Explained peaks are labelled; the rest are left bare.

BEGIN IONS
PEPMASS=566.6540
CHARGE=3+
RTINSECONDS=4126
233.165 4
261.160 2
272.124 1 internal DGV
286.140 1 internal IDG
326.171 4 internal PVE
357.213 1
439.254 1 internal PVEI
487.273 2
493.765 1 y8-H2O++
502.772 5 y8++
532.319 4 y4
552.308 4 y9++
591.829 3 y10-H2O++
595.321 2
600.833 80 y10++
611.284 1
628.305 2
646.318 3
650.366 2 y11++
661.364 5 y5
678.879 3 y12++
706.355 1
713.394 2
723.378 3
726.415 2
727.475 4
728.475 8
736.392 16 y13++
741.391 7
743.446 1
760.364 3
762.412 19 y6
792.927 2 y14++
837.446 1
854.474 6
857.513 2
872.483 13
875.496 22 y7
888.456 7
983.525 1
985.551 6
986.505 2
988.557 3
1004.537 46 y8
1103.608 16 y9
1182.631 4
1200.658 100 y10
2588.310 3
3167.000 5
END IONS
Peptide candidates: {"IIDGVPVEITEKQTR": "99%"}
Modified residues: none | Mass error: +2.5 ppm | Matched intensity: 76% | Backbone bonds with an ion: 11 of 14 | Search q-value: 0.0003 | Protein match: Periostin (Postn, Q62009) | Residues: 738-752 | Taxon: Mus musculus | Order not fixed by the main ion series: K12-R15

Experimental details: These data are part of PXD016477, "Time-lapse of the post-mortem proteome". The analysed material came from Mus musculus. Sample conditions: strain: CBB6F1; material: mandible (dentary); genotype: wild type; treatment: post-mortem at 21 °C; time: 24 h post-mortem. The proteins had been digested by trypsin. For these measurements the instrument was Q Exactive.